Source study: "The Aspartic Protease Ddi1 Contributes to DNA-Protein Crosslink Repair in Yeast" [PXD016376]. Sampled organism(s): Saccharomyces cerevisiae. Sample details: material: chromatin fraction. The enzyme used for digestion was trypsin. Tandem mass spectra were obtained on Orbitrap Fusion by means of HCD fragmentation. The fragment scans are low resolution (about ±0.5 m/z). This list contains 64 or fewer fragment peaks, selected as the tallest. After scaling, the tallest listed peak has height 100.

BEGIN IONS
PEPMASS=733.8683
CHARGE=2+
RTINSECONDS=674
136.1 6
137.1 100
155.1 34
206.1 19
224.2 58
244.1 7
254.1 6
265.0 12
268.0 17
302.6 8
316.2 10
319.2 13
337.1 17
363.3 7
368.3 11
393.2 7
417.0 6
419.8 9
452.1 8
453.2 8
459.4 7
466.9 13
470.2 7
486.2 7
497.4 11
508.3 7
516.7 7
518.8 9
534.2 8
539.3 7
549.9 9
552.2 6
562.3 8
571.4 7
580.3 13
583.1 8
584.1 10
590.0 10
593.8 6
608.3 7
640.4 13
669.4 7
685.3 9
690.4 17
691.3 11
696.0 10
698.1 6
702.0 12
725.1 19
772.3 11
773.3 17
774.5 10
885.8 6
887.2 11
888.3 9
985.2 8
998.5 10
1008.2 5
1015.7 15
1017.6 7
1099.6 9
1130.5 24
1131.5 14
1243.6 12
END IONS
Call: SK[Label:13C(6)15N(2)]LDQDSTSENVK[Label:13C(6)15N(2)] (0.99)
Mods: a heavy SILAC label on K2 and a heavy SILAC label on K13; Elemental formula: C46[13C]12H99N13[15N]4O26; Precursor error: -0.7 ppm; Intensity explained: 54%; Bond coverage: 12 of 12; From protein: 26S proteasome regulatory subunit RPN2 (RPN2, P32565); Protein positions: 172-184; Protein's organism: Saccharomyces cerevisiae; Precursor neutral mass: 1465.722 Da; Order taken from the database: none
Marked peaks:
* 155.1 = y1
* 254.1 = y2
* 368.3 = y3
* 497.4 = y4
* 584.1 = y5
* 685.3 = y6
* 772.3 = y7
* 508.3 = y9++
* 1130.5 = y10
* 1243.6 = y11
* 690.4 = y12++
* 224.2 = b2
* 337.1 = b3
* 580.3 = b5
* 1099.6 = b10
* 137.1 = y1-H2O
* 998.5 = y9-NH3
* 206.1 = b2-H2O
* 319.2 = b3-H2O
* 562.3 = b5-H2O
* 552.2 = a5
* 725.1 = precursor-H2O++
* 1131.5 = y10 iso1